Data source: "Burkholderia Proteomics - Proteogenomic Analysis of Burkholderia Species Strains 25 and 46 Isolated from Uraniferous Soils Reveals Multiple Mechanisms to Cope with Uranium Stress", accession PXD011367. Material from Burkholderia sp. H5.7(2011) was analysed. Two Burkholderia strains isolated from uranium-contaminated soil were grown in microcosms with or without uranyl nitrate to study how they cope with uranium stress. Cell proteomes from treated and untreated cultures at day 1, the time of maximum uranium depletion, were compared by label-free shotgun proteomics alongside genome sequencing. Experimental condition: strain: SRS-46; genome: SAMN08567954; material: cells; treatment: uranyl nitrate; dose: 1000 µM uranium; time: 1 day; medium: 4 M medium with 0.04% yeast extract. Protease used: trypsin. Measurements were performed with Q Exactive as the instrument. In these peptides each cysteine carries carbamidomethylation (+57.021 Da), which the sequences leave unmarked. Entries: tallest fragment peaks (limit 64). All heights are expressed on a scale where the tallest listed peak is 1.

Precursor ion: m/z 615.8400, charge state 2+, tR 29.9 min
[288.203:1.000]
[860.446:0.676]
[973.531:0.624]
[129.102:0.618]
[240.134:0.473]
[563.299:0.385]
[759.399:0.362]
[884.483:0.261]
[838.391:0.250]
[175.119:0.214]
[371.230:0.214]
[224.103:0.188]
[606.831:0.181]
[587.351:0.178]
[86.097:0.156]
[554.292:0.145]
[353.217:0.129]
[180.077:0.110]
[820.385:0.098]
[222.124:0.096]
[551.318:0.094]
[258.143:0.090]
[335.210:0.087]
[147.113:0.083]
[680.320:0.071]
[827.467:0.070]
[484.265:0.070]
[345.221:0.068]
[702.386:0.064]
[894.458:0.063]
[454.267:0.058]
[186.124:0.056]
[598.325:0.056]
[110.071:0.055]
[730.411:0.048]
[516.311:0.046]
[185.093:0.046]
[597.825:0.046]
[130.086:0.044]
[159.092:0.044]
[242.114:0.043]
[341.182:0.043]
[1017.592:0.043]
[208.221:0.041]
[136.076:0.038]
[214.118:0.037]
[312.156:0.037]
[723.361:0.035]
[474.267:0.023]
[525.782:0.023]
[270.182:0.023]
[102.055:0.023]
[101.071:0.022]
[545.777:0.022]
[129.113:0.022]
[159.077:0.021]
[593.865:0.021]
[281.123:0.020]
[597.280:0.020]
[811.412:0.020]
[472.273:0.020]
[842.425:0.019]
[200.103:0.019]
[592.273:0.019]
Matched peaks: imm L/I (86.097), a1 (102.055), imm R (129.113), internal-TG (159.077), y1 (175.119), b2-H2O (240.134), b2 (258.143), y3 (345.221), b3-H2O (353.217), b3 (371.230), b4-H2O (454.267), b4 (472.273), y4 (474.267), y10^2 (551.318), y5 (587.351), parent-H2O^2 (606.831), y7 (759.399), y8 (860.446), y9 (973.531)
Call: EKLTGDLEAVR, confident, 99%
Modifications: none | Elemental formula: C52H91N15O19 | Calculated monoisotopic mass: 1229.6616 Da | Error: +3.2 ppm | Intensity explained: 44% | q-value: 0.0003 | Residues the ladder does not order: G5-D6, A9-V10